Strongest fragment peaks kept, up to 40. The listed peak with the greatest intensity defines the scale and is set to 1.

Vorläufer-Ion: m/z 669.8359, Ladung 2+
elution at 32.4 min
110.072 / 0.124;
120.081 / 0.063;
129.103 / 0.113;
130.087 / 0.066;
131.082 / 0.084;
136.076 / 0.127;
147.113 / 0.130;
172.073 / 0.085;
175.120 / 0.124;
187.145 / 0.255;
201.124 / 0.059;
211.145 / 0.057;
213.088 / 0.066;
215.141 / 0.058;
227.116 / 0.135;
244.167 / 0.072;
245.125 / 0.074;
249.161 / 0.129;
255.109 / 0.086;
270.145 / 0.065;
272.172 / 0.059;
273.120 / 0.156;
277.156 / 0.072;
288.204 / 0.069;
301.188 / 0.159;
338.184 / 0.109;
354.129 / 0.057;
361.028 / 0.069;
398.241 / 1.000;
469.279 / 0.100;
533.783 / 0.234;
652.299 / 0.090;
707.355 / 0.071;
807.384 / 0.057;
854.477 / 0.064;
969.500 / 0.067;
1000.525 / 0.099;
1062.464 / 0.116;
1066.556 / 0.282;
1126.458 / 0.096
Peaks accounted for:
147.11,y1 +K
301.19,y3 +PG
398.24,y4 +P
469.28,y5 +A
854.48,y9
969.50,y10 +D
1066.56,y11 +P
533.78,y11^2
172.07,b3 +GGG
273.12,b4 +T
129.10,y1-H2O
130.09,y1-NH3
255.11,b4-H2O
245.13,a4
201.12,int(SL)
213.09,int(PD)
Candidate sequences: {"GGGTPDANSLAPPGK": "99%"}
Molecular formula: C56H91N17O21
Precursor mass error: -0.2 ppm
Backbone bonds with an ion: 8 of 14
Species: Homo sapiens
Observed mass: 1337.657 Da
Order not shown by the fragments: A7-L10, P13-G14

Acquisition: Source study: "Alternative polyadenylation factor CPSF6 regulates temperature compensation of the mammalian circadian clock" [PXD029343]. The sample under study is from Homo sapiens. Sample details: strain: U-2 OS; material: cells. Protease for the digest: trypsin. Fragment spectra were generated by HCD and measured on Q Exactive HF.